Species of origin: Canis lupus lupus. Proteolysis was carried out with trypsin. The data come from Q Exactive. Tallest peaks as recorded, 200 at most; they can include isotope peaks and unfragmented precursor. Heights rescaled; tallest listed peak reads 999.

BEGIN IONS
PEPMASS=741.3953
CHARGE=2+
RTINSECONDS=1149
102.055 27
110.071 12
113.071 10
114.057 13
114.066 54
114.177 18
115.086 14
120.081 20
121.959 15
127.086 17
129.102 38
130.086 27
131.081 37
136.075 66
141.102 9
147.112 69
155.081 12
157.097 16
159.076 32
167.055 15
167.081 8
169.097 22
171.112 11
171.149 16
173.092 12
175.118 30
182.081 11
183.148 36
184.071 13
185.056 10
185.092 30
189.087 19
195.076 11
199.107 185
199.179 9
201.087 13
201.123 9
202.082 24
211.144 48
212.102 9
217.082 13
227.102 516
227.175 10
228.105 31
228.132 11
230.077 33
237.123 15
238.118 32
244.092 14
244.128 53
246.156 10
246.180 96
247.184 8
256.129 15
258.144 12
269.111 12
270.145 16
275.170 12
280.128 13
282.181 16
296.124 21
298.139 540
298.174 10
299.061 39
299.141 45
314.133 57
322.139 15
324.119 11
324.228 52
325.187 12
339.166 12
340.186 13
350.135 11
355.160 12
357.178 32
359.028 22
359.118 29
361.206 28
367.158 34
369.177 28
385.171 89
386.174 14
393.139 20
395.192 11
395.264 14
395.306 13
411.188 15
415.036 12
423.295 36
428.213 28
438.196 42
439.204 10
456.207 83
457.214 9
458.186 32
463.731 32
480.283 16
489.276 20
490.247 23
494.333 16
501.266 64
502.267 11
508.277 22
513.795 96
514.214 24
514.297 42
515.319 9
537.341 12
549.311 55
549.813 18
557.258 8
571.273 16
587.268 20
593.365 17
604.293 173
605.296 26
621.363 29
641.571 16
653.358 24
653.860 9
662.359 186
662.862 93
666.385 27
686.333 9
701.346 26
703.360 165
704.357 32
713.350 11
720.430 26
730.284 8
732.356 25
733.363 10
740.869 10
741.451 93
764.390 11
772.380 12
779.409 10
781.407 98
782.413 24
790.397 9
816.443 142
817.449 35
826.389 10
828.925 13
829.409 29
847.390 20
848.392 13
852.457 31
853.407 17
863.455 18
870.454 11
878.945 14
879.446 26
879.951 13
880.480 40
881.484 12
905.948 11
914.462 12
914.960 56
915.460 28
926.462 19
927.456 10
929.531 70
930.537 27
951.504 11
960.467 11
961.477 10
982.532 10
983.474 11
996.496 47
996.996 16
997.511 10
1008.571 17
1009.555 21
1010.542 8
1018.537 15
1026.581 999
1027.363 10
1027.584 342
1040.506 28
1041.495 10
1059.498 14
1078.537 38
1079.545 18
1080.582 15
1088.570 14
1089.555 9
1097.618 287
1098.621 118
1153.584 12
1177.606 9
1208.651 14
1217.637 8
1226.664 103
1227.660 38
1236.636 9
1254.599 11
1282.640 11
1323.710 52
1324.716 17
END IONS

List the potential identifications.
ASPEAPLLVNEDVK
Match probability: 99%
Alternatives: none in contention

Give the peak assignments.
m/z 102.06: immonium E
m/z 129.10: y1-H2O
m/z 130.09: y1-NH3
m/z 131.08: a2
m/z 141.10: internal AP-CO
m/z 147.11: y1
m/z 157.10: internal SP-CO
m/z 159.08: b2
m/z 167.08: internal SP-H2O
m/z 169.10: internal AP
m/z 173.09: internal EA-CO
m/z 183.15: internal PL-CO
m/z 185.09: internal SP
m/z 199.11: internal PE-CO
m/z 199.18: internal LL-CO
m/z 201.09: internal EA
m/z 211.14: internal PL
m/z 227.10: internal PE
m/z 227.18: internal LL
m/z 228.11: internal PE 13C
m/z 228.13: a3
m/z 238.12: b3-H2O
m/z 244.09: internal NE
m/z 246.18: y2
m/z 247.18: y2 13C
m/z 256.13: b3
m/z 280.13: internal PEA-H2O
m/z 282.18: internal APL
m/z 296.12: internal SPE-H2O
m/z 298.14: internal PEA
m/z 299.14: internal PEA 13C
m/z 314.13: internal SPE
m/z 324.23: internal PLL
m/z 357.18: a4
m/z 359.12: internal NED
m/z 361.21: y3
m/z 367.16: b4-H2O
m/z 385.17: b4
m/z 386.17: b4 13C
m/z 395.19: internal PEAP
m/z 395.26: internal APLL
m/z 423.30: internal PLLV
m/z 428.21: a5
m/z 438.20: b5-H2O
m/z 456.21: b5
m/z 457.21: b5 13C
m/z 458.19: internal VNED
m/z 490.25: y4
m/z 508.28: internal PEAPL
m/z 513.80: y9++
m/z 514.30: y9++ 13C
m/z 537.34: internal PLLVN
m/z 549.31: y10++
m/z 549.81: y10++ 13C
m/z 587.27: y5-NH3
m/z 604.29: y5
m/z 605.30: y5 13C
m/z 621.36: internal PEAPLL
m/z 653.36: y12-H2O++
m/z 653.86: y12-H2O++ 13C
m/z 662.36: y12++
m/z 662.86: y12++ 13C
m/z 666.39: internal PLLVNE
m/z 686.33: y6-NH3
m/z 703.36: y6
m/z 816.44: y7
m/z 817.45: y7 13C
m/z 929.53: y8
m/z 930.54: y8 13C
m/z 1008.57: y9-H2O
m/z 1009.56: y9-NH3
m/z 1026.58: y9
m/z 1027.58: y9 13C
m/z 1080.58: y10-NH3
m/z 1097.62: y10
m/z 1098.62: y10 13C
m/z 1208.65: y11-H2O
m/z 1226.66: y11
m/z 1227.66: y11 13C
m/z 1323.71: y12
m/z 1324.72: y12 13C

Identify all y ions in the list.
y1, y2, y3, y4, y5, y6, y7, y8, y9, y10, y11 and y12.

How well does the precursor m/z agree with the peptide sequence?
The deviation from the calculated m/z of 741.3959 is -0.9 ppm.

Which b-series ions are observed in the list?
b2, b3, b4 and b5.

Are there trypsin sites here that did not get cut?
No.